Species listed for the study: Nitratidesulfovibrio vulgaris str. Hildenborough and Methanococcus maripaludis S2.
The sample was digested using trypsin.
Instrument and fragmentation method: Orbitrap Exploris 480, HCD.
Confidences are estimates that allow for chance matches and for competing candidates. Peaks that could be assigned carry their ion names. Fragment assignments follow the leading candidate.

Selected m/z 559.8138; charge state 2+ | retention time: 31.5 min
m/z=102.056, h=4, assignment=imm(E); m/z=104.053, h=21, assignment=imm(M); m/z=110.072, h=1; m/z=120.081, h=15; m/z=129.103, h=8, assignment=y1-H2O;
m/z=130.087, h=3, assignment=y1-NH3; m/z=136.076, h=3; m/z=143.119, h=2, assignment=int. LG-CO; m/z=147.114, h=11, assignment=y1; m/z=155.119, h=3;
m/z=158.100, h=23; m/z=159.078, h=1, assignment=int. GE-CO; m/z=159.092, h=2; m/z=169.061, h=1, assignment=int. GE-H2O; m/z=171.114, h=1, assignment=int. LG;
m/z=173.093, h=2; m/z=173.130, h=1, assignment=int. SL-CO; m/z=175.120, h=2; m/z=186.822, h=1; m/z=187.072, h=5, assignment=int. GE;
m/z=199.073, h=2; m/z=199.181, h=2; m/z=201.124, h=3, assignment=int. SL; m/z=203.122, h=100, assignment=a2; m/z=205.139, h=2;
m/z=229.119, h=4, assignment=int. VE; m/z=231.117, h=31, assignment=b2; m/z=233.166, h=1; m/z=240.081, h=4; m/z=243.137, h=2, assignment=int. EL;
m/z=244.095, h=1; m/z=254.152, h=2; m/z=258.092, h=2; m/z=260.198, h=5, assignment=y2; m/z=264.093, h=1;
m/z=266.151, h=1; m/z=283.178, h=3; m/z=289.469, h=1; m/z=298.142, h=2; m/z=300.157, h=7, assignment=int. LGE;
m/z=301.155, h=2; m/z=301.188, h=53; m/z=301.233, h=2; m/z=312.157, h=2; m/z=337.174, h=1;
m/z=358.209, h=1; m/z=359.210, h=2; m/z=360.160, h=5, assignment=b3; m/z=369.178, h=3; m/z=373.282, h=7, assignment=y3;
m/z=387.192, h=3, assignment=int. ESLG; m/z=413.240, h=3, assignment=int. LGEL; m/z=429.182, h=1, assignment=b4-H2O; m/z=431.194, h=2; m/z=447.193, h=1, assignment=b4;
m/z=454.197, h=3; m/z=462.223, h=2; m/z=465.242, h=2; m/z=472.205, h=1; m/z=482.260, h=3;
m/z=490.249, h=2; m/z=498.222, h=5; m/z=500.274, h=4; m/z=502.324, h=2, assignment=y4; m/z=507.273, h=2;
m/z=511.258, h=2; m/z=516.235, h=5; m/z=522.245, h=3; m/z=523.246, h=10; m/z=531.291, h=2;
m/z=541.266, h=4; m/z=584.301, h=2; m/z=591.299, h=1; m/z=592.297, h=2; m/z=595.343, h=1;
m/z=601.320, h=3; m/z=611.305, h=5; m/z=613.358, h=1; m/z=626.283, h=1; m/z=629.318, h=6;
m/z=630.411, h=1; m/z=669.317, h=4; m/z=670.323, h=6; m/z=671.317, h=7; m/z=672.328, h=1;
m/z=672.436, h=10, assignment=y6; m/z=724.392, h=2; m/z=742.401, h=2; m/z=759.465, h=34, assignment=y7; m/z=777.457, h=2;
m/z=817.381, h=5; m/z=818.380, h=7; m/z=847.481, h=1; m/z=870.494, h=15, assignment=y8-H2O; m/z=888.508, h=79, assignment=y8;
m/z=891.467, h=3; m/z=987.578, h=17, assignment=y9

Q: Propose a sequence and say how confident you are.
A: MVESLGELIK (high, 99%)